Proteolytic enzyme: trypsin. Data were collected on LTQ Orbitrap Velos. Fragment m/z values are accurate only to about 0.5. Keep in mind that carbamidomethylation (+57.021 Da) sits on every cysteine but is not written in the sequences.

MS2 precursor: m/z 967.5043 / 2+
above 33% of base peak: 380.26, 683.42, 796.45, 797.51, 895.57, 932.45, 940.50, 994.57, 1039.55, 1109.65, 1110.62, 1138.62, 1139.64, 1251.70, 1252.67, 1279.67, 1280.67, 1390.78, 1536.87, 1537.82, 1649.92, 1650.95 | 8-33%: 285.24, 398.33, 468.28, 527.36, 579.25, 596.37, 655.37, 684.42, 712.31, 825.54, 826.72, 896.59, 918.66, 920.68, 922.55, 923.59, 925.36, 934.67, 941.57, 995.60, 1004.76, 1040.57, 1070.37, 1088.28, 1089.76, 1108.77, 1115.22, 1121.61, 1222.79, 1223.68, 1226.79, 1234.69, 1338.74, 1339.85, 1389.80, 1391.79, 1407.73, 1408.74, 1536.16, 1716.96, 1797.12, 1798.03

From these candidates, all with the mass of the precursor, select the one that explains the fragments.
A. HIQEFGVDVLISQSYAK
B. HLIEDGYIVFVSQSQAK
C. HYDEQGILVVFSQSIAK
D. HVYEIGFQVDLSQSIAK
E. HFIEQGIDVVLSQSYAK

Result: E, HFIEQGIDVVLSQSYAK. Count the b and y ions that match: 13 for A, 4 for B, 3 for C, 3 for D and 25 for E.

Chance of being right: 99%
Fragment annotation: 468.28 = y4, 596.37 = y5, 683.42 = y6, 796.45 = y7, 895.57 = y8, 994.57 = y9, 1109.65 = y10, 1222.79 = y11, 1279.67 = y12, 1407.73 = y13, 1536.87 = y14, 1649.92 = y15, 1797.12 = y16, 285.24 = b2, 398.33 = b3, 527.36 = b4, 655.37 = b5, 712.31 = b6, 940.50 = b8, 1039.55 = b9, 1138.62 = b10, 1251.70 = b11, 1338.74 = b12, 1716.96 = b15, 579.25 = y5-NH3, 1389.80 = y13-H2O, 1390.78 = y13-NH3, 380.26 = b3-H2O, 922.55 = b8-H2O, 1121.61 = b10-NH3, 1234.69 = b11-NH3, 825.54 = b7 or y15++, 797.51 = y7 13C, 896.59 = y8 13C, 923.59 = b8-H2O 13C, 941.57 = b8 13C, 995.60 = y9 13C, 1040.57 = b9 13C, 1110.62 = y10 13C, 1139.64 = b10 13C, 1223.68 = y11 13C, 1252.67 = b11 13C, 1280.67 = y12 13C, 1339.85 = b12 13C, 1391.79 = y13-NH3 13C, 1408.74 = y13 13C, 1537.82 = y14 13C, 1650.95 = y15 13C, 1798.03 = y16 13C